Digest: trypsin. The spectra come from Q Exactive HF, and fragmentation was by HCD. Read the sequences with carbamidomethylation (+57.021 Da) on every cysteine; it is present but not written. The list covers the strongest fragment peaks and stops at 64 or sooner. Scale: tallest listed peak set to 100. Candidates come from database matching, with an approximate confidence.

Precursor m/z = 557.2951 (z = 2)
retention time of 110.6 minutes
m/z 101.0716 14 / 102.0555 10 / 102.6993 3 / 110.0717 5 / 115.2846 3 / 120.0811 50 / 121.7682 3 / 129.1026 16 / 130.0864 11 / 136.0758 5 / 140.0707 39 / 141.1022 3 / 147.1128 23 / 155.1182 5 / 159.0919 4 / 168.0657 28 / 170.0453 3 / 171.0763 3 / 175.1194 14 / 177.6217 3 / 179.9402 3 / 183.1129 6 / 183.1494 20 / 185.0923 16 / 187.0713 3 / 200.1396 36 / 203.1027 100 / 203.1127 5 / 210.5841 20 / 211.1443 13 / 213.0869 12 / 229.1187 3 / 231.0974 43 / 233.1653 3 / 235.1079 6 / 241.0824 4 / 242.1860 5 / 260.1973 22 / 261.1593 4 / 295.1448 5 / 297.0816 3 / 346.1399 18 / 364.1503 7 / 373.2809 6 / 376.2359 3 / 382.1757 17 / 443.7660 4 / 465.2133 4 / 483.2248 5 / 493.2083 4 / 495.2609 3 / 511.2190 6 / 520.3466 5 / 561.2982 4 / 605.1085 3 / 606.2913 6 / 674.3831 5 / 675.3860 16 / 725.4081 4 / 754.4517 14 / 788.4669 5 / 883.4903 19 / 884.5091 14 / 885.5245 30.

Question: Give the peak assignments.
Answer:
147.1128,y1 +K
260.1973,y2 +L
373.2809,y3 +I
520.3466,y4 +F
754.4517,y6 +SF
883.4903,y7 +E
231.0974,b2 +TE
129.1026,y1-H2O
130.0864,y1-NH3
242.1860,y2-H2O
213.0869,b2-H2O
203.1027,a2
346.1399,internal-ESF-H2O
364.1503,internal-ESF
382.1757,internal-SFF
495.2609,internal-SFFI
511.2190,internal-ESFF
102.0555,immonium E
120.0811,immonium F

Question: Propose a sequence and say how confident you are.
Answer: TEESFFILK
Confidence: confident, 99%